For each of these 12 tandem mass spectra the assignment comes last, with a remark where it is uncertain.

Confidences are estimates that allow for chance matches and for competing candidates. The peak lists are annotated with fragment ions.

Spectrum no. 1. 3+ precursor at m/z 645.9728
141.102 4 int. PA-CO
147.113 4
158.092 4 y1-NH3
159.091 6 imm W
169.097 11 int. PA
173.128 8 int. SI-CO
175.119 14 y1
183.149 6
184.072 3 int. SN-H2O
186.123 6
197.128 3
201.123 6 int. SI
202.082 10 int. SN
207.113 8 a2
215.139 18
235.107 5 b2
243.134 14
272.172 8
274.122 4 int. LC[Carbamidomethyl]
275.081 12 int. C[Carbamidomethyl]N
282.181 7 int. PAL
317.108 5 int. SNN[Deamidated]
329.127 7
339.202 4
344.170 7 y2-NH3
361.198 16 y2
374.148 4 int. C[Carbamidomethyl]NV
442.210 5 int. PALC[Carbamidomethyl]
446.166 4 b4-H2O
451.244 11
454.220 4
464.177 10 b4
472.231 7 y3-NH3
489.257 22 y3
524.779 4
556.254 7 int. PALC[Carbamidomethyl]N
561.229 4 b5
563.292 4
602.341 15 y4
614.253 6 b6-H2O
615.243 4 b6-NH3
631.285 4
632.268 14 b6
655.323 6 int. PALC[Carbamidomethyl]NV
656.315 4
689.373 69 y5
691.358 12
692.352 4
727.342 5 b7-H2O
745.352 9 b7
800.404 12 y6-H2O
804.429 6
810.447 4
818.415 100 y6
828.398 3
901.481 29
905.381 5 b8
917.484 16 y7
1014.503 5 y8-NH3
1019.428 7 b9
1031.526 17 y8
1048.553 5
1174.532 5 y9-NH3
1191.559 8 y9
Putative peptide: FSNN[Deamidated]PALC[Carbamidomethyl]NVESIQWR (0.55) or FSN[Deamidated]NPALC[Carbamidomethyl]NVESIQWR (0.45)
The doubt is over which residue is modified.

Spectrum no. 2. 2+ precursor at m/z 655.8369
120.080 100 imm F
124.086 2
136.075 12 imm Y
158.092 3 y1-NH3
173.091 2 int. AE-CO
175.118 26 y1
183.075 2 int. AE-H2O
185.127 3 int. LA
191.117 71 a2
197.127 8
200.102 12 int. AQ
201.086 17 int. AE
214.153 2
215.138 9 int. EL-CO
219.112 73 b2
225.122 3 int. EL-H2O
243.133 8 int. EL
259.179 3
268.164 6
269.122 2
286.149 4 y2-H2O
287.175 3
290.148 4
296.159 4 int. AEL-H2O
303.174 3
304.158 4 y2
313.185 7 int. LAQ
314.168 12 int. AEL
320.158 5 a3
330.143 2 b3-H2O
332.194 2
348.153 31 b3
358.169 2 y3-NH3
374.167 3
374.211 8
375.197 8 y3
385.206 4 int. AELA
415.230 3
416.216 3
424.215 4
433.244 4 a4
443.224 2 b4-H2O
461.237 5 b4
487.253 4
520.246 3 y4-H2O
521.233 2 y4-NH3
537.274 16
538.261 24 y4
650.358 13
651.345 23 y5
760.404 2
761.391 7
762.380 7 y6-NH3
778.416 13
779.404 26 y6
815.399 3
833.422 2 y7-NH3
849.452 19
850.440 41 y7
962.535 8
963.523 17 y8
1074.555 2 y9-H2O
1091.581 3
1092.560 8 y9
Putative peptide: FAELAQIYAQ[Deamidated]R (0.95)
Elemental formula: C60H91N15O18

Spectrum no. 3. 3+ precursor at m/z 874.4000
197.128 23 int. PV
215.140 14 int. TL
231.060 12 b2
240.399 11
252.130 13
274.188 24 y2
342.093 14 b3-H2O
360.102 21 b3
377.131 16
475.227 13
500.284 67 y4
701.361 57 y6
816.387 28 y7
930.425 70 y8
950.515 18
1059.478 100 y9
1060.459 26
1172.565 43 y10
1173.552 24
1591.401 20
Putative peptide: DDEC[Carbamidomethyl]PVVNAYATLIENDSNPEVR via the M+1 peak (0.70) or DDEC[Carbamidomethyl]PVVN[Deamidated]AYATLIENDSNPEVR (0.20)
The 1 Da shift has two readings: isotope or deamidation.

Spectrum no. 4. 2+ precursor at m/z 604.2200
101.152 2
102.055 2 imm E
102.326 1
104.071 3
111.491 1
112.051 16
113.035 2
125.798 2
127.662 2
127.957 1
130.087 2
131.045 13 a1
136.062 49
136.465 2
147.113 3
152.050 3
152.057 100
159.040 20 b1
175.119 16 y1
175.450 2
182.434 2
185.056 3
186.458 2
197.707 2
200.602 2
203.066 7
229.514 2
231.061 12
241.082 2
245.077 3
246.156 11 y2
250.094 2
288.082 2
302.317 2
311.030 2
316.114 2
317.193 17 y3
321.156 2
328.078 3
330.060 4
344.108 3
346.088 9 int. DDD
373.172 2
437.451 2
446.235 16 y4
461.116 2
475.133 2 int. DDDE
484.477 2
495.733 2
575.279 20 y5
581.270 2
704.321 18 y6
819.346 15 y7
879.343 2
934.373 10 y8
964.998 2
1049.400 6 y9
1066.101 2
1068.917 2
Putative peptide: [Carbamyl]-N[Deamidated]DDDEEEAAR (0.99)
Elemental formula: C44H66N14O26

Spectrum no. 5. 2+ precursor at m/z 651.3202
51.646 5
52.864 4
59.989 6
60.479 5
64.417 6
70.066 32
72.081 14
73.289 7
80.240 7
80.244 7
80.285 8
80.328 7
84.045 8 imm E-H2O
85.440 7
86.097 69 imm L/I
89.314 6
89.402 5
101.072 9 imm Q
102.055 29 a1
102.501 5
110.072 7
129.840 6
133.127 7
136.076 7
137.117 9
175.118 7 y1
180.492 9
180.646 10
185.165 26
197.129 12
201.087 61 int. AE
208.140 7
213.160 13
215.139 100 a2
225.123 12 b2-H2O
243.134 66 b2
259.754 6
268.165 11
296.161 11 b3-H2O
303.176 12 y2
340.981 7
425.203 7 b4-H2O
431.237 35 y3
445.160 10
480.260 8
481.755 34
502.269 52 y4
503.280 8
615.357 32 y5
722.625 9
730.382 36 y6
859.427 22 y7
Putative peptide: Q[Deamidated]LAEEDLAQQR (0.99)
Elemental formula: C53H88N16O22

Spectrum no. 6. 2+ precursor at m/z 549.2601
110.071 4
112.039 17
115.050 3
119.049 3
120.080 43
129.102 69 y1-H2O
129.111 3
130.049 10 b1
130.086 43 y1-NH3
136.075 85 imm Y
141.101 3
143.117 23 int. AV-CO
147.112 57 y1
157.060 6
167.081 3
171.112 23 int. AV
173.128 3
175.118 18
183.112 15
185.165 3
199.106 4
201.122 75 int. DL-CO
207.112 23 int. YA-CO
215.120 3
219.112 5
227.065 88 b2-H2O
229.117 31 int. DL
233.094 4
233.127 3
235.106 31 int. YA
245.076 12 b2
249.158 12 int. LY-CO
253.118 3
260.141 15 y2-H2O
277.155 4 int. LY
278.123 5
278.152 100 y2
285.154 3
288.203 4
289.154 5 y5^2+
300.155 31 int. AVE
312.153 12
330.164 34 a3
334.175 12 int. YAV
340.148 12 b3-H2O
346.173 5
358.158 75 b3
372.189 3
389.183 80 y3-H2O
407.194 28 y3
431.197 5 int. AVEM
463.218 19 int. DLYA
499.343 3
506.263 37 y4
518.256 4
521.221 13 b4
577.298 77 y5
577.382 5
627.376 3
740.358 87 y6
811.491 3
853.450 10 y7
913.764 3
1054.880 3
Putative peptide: [Acetyl]-SDLYAVEMK (0.99)
Elemental formula: C48H76N10O17S

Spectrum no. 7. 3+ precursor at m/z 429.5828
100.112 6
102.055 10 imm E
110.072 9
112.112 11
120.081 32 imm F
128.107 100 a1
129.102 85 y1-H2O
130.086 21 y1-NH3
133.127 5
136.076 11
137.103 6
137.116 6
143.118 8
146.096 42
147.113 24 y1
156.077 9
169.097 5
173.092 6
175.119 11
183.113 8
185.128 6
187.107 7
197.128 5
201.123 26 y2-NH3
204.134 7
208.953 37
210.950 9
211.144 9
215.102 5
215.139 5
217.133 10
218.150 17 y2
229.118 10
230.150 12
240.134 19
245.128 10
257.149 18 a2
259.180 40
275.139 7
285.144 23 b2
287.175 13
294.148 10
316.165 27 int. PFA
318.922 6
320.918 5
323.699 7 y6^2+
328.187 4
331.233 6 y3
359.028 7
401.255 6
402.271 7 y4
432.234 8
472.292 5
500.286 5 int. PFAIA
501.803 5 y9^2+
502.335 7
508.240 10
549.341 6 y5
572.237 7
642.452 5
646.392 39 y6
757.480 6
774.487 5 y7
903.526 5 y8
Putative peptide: [Acetyl]-IEVEKPFAIAK (0.99)
Elemental formula: C61H99N13O17

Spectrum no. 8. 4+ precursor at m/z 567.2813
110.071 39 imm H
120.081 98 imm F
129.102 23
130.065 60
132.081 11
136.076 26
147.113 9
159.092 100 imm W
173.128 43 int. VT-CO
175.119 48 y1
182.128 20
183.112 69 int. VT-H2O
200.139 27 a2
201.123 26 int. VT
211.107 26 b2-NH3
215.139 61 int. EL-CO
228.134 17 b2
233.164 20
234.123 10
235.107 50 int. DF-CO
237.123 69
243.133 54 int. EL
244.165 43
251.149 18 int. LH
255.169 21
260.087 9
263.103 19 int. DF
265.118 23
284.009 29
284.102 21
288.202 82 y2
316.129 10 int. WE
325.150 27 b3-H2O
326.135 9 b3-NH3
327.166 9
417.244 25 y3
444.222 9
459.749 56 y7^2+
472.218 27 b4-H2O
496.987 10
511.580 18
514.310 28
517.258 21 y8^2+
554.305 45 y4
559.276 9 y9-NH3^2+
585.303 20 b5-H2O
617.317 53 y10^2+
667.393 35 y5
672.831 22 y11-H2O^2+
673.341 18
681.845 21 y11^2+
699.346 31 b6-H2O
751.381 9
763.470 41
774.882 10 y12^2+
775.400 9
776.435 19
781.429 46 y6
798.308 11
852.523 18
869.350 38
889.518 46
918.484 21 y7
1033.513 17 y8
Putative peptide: QVDFLNWEVTDHNLHELR via the M+1 peak (0.90)
Elemental formula: C101H149N29O31

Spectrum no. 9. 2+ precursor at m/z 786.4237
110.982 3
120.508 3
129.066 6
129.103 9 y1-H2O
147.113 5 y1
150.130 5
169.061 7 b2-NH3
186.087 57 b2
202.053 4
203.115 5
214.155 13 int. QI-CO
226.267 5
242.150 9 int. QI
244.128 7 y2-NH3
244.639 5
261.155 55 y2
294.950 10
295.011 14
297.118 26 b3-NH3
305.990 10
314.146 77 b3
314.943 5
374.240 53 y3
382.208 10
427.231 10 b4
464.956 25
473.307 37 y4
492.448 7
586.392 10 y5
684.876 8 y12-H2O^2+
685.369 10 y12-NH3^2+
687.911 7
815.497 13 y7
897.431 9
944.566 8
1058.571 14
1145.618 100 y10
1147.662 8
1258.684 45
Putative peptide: GQQISDQTQLVINK (0.99)
Elemental formula: C66H114N20O24

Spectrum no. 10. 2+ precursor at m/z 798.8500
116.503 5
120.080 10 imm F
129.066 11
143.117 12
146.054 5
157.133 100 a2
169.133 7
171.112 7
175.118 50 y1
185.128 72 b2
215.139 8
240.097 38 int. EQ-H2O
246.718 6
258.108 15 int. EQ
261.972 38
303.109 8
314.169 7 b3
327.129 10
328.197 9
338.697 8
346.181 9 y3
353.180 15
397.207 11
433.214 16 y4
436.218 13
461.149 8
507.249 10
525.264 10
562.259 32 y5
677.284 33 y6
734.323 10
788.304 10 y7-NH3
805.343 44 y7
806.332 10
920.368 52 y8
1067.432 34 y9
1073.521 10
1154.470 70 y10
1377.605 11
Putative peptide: AIEQSFDQDESGNR via the M+1 peak (0.90)
Elemental formula: C64H98N20O28

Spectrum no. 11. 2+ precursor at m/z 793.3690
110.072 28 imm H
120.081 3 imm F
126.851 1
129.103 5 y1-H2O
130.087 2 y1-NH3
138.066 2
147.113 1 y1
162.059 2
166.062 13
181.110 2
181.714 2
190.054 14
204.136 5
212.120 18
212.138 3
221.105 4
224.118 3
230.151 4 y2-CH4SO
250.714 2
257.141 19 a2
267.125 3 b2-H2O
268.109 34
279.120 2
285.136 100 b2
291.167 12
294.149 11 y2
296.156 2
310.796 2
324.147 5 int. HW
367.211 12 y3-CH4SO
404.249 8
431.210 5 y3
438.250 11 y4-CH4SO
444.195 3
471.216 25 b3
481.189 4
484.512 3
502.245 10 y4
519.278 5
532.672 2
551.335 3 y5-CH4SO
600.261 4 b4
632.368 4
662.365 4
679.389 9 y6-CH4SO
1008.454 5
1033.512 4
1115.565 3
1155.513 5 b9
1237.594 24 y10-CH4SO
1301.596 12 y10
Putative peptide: FHWEQDQIAHM[Oxidation]K (0.99)
Elemental formula: C71H100N20O20S

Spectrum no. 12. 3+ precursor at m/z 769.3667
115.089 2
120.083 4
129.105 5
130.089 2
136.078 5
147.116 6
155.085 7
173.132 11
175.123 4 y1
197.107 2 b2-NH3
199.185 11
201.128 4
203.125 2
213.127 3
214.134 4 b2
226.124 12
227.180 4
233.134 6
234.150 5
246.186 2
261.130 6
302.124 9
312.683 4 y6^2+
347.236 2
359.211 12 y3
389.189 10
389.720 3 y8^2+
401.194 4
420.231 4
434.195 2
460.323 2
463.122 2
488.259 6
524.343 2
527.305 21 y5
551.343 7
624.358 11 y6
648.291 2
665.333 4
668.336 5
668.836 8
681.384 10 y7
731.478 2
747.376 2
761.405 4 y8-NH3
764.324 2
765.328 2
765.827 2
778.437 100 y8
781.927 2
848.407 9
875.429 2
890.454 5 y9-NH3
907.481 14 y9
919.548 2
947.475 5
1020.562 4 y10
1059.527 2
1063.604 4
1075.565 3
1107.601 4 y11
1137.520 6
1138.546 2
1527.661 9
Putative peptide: GRPGLC[Carbamidomethyl]TPQC[Carbamidomethyl]ASLEPGPPAPSR via the M+1 peak (0.30) or GRPGLC[Carbamidomethyl]TPQ[Deamidated]C[Carbamidomethyl]ASLEPGPPAPSR (0.30)
The 1 Da shift has two readings: isotope or deamidation.

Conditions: Source species: Homo sapiens. Digestion was done with trypsin. Fragmentation type: HCD.